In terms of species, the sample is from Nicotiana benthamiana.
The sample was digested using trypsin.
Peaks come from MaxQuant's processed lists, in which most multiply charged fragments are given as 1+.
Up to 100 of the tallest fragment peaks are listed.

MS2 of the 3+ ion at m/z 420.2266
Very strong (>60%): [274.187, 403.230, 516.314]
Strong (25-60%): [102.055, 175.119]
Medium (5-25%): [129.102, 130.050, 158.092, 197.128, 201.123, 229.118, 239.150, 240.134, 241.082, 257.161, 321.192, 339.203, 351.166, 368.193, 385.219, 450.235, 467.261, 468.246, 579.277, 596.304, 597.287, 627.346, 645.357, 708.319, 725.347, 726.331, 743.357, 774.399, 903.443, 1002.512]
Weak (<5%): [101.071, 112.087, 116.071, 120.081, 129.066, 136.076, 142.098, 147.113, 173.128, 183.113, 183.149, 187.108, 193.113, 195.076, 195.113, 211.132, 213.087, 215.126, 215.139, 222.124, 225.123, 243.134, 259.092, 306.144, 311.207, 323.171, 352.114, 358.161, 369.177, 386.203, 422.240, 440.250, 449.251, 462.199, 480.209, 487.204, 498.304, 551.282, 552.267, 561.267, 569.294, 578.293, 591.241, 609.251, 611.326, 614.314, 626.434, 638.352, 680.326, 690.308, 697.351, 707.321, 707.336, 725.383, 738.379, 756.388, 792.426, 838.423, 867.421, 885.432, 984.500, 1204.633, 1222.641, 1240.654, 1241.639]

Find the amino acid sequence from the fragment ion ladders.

The precursor at m/z 420.2266, charge 3+, has a neutral mass of 1257.658 Da.

y fragments, read from the C-terminus, starting with one water and one proton (19.018):
y1 175.119: +156.101 = R
y2 274.187: +99.068 = V
y3 403.230: +129.043 = E
y4 516.314: +113.084 = L/I
y5 645.357: +129.043 = E
y6 774.399: +129.042 = E
y7 903.443: +129.044 = E
y8 1002.512: +99.069 = V
MH+ - last y ion: 256.15 = possibly K + Q

b fragments, read from the N-terminus, starting with one proton (1.007):
b2 257.161: +256.154 = possibly K + Q
b ion 614.314: +357.153 = an unresolved gap
b ion 743.357: +129.043 = E

These singly charged ions give only part of the sequence: [256.154 Da]VEEELEVR. Read L as L or I.

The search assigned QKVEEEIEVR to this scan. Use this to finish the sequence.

Gap 256.154 -> QK (256.154)
Total: 1257.656 Da calculated, 1257.658 Da from the precursor.

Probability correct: 99%
Assignments:
101.071 a1
102.055 immonium E
112.087 immonium R-NH3
120.081 b2-H2O 2+
158.092 y1-NH3
175.119 y1
193.113 y3-H2O 2+
201.123 internal VE-CO
215.139 internal EI-CO
225.123 internal EI-H2O
229.118 internal VE
239.150 b2-H2O
240.134 b2-NH3
241.082 internal EE-H2O
243.134 internal EI
257.161 b2
259.092 internal EE
274.187 y2
339.203 b3-NH3
358.161 internal VEE
385.219 y3-H2O
386.203 y3-NH3
403.230 y3
467.261 b4-H2O
468.246 b4-NH3
487.204 internal VEEE
498.304 y4-H2O
516.314 y4
596.304 b5-H2O
597.287 b5-NH3
614.314 b5
627.346 y5-H2O
645.357 y5
725.347 b6-H2O
726.331 b6-NH3
743.357 b6
756.388 y6-H2O
774.399 y6
838.423 b7-H2O
885.432 y7-H2O
903.443 y7
984.500 y8-H2O
1002.512 y8